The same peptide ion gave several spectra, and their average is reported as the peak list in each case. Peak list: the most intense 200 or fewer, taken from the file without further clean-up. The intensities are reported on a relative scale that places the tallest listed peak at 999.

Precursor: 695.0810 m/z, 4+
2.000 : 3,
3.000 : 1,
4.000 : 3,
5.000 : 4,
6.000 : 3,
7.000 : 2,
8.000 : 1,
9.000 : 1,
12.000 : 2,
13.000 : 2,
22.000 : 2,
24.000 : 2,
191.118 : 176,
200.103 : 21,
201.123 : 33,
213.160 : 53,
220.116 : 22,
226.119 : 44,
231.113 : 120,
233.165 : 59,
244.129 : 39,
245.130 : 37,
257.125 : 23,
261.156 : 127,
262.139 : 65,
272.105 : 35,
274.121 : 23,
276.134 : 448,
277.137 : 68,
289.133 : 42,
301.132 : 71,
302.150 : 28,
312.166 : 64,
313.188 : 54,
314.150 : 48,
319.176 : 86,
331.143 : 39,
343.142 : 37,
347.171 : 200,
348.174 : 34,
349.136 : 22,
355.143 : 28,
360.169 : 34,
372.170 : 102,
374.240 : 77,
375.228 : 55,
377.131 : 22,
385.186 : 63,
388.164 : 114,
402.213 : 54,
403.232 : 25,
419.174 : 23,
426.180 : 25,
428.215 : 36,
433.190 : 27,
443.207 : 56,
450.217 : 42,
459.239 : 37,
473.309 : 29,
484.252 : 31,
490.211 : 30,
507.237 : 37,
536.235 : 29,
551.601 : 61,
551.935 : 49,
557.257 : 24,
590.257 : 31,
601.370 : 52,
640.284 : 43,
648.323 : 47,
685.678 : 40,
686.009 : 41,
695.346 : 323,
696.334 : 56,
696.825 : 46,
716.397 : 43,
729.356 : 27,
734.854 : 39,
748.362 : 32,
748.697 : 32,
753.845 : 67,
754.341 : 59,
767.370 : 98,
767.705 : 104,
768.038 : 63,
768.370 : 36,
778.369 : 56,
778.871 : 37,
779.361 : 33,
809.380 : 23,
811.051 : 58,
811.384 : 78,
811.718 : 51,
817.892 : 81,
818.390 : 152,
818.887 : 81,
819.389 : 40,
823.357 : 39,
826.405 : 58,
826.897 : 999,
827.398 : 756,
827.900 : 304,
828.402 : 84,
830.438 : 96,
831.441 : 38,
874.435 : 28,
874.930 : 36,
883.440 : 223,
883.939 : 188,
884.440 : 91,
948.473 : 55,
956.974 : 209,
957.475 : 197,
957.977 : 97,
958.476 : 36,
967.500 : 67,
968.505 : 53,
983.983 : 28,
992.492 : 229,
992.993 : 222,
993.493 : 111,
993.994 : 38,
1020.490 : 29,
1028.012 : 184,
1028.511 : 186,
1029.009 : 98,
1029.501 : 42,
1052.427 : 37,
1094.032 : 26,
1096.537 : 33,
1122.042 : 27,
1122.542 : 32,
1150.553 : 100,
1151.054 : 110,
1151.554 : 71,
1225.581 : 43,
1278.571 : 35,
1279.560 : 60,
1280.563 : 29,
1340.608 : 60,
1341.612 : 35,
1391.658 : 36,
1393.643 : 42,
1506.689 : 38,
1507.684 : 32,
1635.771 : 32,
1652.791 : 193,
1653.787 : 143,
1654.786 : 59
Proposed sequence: GAFAMGGMAAFIPSKDEEHNN[Deamidated]QVLNK
How sure: very likely, 95%
Other contenders: GAFAMGGMAAFIPSKDEEHN[Deamidated]NQVLNK - long shot, 5%
Same sequence; the site is what is uncertain.
Modifications: deamidation on N21 | Monoisotopic mass: 2776.2949 Da | Explained intensity: 74% | Protein: Malate synthase A (aceB, P08997) | Protein's organism: Escherichia coli
Annotated peaks for the first candidate: internal VL at 213.160, y2-NH3 at 244.129, y2 at 261.156, internal MAA at 274.121, b3 at 276.134, b3 isotope at 277.137, internal PSK at 313.188, a4 at 319.176, internal GMAA at 331.143, b4 at 347.171, b4 isotope at 348.174, y3 at 374.240, internal MGGM at 377.131, internal AAFI at 403.232, internal PSKD at 428.215, y4 at 473.309, y8++ at 484.252, y14+++ at 551.601, y14+++ isotope at 551.935, internal PSKDE at 557.257, y5 at 601.370, y18+++ at 685.678, y18+++ isotope at 686.009, y6 at 716.397, y19+++ at 729.356, y12++ at 734.854, y20+++ at 748.362, y20+++ isotope at 748.697, y21+++ at 767.370, y21+++ isotope at 767.705, y21+++ 2nd isotope at 768.038, y21+++ 3rd isotope at 768.370, y13++ at 778.369, y13++ isotope at 778.871, y13++ 2nd isotope at 779.361, y22+++ at 811.051, y22+++ isotope at 811.384, y22+++ 2nd isotope at 811.718, y14-H2O++ at 817.892, y14-NH3++ at 818.390, y14-NH3++ isotope at 818.887, y14-NH3++ 2nd isotope at 819.389, y14++ at 826.897, y14++ isotope at 827.398, y14++ 2nd isotope at 827.900, y14++ 3rd isotope at 828.402, y7 at 830.438, y7 isotope at 831.441, y15-H2O++ at 874.435, y15-NH3++ at 874.930, y15++ at 883.440, y15++ isotope at 883.939, y15++ 2nd isotope at 884.440, y16++ at 956.974, y16++ isotope at 957.475, y16++ 2nd isotope at 957.977, y16++ 3rd isotope at 958.476, y8 at 967.500, y8 isotope at 968.505, y17-NH3++ at 983.983, y17++ at 992.492, y17++ isotope at 992.993, y17++ 2nd isotope at 993.493, y17++ 3rd isotope at 993.994, y18++ at 1028.012, y18++ isotope at 1028.511, y18++ 2nd isotope at 1029.009, y18++ 3rd isotope at 1029.501, y9 at 1096.537, y20++ at 1122.042, y20++ isotope at 1122.542, y21++ at 1150.553, y21++ isotope at 1151.054, y21++ 2nd isotope at 1151.554, y10 at 1225.581, y11 at 1340.608, y11 isotope at 1341.612, y14-NH3 at 1635.771, y14 at 1652.791, y14 isotope at 1653.787, y14 2nd isotope at 1654.786

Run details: Material from Escherichia coli was analysed. The data were collected using HCD fragmentation.